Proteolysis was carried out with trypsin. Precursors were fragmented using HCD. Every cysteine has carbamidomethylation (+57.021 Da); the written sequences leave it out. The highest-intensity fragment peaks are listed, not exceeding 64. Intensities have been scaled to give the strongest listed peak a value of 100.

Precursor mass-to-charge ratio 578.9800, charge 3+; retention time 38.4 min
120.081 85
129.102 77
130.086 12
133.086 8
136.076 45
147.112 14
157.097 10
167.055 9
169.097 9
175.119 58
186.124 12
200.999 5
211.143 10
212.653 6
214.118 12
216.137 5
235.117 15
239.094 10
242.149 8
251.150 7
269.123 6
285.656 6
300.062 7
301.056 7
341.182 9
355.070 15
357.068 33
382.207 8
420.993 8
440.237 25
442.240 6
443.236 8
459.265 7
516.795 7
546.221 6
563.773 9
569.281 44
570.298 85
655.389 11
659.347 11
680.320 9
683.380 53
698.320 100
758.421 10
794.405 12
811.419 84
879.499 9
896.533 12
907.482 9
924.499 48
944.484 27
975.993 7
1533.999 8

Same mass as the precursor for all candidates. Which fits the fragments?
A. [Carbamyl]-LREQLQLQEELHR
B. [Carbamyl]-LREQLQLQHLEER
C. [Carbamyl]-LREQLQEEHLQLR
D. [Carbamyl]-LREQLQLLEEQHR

Answer D: [Carbamyl]-LREQLQLLEEQHR. Per candidate, the matched b and y ions number 8 for A, 8 for B, 7 for C and 11 for D.

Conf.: very strong, 99%
Ions assigned: a1 129.102; b1 157.097; y1 175.119; QL internal 242.149; b4^2 285.656; y3 440.237; b3 442.240; y4 569.281; b4 570.298; a5 655.389; y5-H2O 680.320; b5 683.380; y5 698.320; b6-NH3 794.405; y6 811.419; b7-NH3 907.482; y7 924.499